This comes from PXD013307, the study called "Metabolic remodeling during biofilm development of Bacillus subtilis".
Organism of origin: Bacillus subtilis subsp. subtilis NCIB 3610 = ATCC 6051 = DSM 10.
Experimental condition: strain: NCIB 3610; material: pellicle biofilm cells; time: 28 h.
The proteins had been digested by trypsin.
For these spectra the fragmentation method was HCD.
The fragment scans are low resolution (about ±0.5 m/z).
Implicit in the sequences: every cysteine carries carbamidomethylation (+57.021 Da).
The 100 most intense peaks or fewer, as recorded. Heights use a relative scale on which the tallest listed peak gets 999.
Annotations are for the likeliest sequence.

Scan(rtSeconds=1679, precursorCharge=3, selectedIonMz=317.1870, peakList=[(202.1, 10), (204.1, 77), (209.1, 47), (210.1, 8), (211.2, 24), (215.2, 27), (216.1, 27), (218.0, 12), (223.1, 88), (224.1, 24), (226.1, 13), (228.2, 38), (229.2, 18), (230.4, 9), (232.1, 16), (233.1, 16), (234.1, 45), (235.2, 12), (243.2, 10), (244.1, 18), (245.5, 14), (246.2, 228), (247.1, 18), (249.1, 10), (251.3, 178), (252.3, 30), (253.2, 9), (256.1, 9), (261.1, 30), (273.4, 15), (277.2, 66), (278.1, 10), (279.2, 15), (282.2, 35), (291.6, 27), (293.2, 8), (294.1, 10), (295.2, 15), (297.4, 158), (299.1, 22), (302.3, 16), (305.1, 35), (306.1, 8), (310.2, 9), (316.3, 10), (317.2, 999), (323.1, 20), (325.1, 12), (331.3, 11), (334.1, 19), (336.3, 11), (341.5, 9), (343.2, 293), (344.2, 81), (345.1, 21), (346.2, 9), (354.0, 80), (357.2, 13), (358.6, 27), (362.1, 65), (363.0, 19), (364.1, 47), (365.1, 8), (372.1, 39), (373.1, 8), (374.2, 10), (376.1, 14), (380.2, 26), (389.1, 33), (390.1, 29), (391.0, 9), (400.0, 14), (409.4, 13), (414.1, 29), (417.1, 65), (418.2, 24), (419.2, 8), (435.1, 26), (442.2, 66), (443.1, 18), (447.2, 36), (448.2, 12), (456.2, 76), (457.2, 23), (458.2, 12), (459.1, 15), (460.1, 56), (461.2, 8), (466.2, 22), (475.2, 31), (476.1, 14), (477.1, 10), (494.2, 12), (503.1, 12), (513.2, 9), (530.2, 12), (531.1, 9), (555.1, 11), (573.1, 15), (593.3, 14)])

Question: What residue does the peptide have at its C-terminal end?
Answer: Lysine, K.

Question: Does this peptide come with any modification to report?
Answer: The answer is no.

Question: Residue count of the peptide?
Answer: It has 8 residues.

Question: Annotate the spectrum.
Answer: 246.2 -> y2, 343.2 -> y3, 456.2 -> y4, 297.4 -> y5++, 354.0 -> y6++, 244.1 -> b2, 494.2 -> b4, 216.1 -> a2, 457.2 -> y4 13C

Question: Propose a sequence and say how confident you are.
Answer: {"NELHIPVK": "fairly confident"}

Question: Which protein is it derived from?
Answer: Signal recognition particle receptor FtsY (ftsY, P51835), residues 289 to 296.

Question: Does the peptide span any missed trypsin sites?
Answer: Count: 0.